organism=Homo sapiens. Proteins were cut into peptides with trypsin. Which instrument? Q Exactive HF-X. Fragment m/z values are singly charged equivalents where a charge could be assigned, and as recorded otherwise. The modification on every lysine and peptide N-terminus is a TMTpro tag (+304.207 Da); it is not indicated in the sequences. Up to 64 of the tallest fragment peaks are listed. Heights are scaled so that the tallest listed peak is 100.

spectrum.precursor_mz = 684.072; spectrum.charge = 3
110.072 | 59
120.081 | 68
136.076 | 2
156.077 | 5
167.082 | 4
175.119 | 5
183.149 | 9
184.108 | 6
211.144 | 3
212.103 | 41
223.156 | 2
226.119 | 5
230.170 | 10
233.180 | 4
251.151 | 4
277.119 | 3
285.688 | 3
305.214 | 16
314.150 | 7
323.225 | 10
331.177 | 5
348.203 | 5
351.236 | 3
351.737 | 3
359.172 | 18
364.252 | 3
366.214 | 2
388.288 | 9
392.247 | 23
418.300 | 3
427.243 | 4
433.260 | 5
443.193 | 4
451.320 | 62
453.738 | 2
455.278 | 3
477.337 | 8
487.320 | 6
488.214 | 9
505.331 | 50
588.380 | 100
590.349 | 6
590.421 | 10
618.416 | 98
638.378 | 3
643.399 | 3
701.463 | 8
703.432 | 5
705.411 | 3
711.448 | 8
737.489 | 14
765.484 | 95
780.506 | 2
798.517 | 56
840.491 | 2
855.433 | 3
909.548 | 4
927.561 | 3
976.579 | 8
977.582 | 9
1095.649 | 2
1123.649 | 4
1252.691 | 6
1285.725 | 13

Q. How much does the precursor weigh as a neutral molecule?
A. 2049.194 Da, i.e. (m/z − 1.00728) × 3.

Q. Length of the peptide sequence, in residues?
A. 12 residues.

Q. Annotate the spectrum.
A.
  451.320 y1 +K
  588.380 y2 +H
  701.463 y3 +L
  351.236 y3^2
  798.517 y4 +P
  927.561 y5 +E
  1285.725 y8 +PNF
  392.247 b1 +S
  505.331 b2 +L
  618.416 b3 +I
  765.484 b4 +F
  976.579 b6 +PN
  1123.649 b7 +F
  1252.691 b8 +E
  780.506 y4-H2O
  909.548 y5-H2O
  455.278 y5-H2O^2
  487.320 b2-H2O
  364.252 a1
  477.337 a2
  590.421 a3
  737.489 a4
  1095.649 a7
  183.149 int. PL-CO
  184.108 int. PN-CO
  211.144 int. PL
  212.103 int. PN
  223.156 int. LH-CO
  251.151 int. LH
  277.119 int. FE
  348.203 int. PLH
  359.172 int. FPN
  488.214 int. PNFE
  110.072 imm H
  120.081 imm F
  305.214 tag ion
  977.582 b6+i

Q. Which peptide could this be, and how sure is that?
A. SLIFPNFEPLHK (99%)

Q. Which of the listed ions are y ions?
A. y1, y2, y3, y4, y5 and y8.

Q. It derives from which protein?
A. FERM, ARHGEF and pleckstrin domain-containing protein 1 (FARP1, Q9Y4F1), residues 582 to 593.

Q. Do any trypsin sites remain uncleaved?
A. There are none.